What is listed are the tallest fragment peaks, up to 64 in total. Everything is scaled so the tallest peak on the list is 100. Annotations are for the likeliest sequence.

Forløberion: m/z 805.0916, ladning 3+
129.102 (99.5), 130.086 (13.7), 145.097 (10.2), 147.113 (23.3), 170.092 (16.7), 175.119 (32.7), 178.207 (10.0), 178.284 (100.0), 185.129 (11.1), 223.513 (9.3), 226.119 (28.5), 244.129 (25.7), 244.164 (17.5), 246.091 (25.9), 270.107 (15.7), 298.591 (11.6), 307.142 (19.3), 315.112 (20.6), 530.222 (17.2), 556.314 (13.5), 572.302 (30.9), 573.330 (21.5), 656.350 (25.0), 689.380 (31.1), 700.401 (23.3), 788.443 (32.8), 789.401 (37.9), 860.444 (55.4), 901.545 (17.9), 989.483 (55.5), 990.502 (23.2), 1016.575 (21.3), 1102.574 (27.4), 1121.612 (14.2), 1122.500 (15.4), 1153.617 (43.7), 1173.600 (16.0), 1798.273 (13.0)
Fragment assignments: 147.113 is y1 +K, 573.330 is y5, 789.401 is y7 +TD, 860.444 is y8 +A, 989.483 is y9 +E, 1102.574 is y10 +L, 1173.600 is y11 +A, 572.302 is b6, 700.401 is b7 +K, 656.350 is b14++, 129.102 is y1-H2O, 130.086 is y1-NH3, 556.314 is y5-NH3, 1121.612 is b12-H2O, 270.107 is internal GPD
Call: GADKTVKGPDGLTALEATDNQAIK (90%)
Mods: none
Elemental formula: C102H173N29O38
Theoretical neutral mass: 2412.2496 Da
Bonds covered: 9 of 23
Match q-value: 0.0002
Order not shown by the fragments: G1-V6, G8-T13, T18-D19, N20-I23

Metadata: Sample: Mus musculus. Conditions of this sample: material: chromatoid body from testis; genotype: Smg6 germ-cell conditional knockout (Ngn3-Cre); extract: DDX4 immunoprecipitation (chromatoid body isolation). The digesting enzyme was trypsin. Recorded with HCD fragmentation (instrument: LTQ Orbitrap Elite).